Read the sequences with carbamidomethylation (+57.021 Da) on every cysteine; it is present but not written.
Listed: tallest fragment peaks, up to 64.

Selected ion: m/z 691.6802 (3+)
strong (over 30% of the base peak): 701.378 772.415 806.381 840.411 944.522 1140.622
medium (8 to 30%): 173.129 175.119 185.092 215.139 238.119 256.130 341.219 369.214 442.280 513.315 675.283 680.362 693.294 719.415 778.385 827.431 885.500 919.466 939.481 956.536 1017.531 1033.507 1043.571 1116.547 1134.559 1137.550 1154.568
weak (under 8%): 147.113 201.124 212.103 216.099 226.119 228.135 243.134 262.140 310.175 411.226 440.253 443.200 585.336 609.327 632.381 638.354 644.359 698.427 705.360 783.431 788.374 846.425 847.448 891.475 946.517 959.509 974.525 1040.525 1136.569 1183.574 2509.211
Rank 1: RGNDYSILNTVSDNLTYK (0.50); alternatively RGNDYSLLNTVSDNLTYK (0.50)
These differ only by I and L, which have the same mass.
Precursor neutral mass: 2072.019 Da
Ion assignments for the first candidate: 147.113 [y(1)+]; 310.175 [y(2)+]; 341.219 [int. ILN]; 411.226 [y(3)+]; 443.200 [b(4)+]; 638.354 [y(5)+]; 675.283 [b(6)-H2O+]; 693.294 [b(6)+]; 778.385 [a(7)+]; 788.374 [b(7)-H2O+]; 806.381 [b(7)+]; 840.411 [y(7)+]; 891.475 [a(8)+]; 919.466 [b(8)+]; 939.481 [y(8)+]; 1033.507 [b(9)+]; 1040.525 [y(9)+]; 1116.547 [b(10)-H2O+]; 1134.559 [b(10)+]; 1136.569 [y(10)-H2O+]; 1137.550 [y(10)-NH3+]; 1154.568 [y(10)+]

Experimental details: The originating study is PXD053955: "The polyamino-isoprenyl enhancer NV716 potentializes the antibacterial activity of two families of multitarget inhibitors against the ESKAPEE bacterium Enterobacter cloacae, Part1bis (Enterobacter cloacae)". Sample species: Enterobacter cloacae. Experimental condition: strain: ATCC 23355; material: cell lysate; extract: streptavidin enrichment of click-labelled proteins. The protease here was trypsin. Acquired on Q Exactive Plus. Peaks come from MaxQuant's processed lists, in which most multiply charged fragments are given as 1+.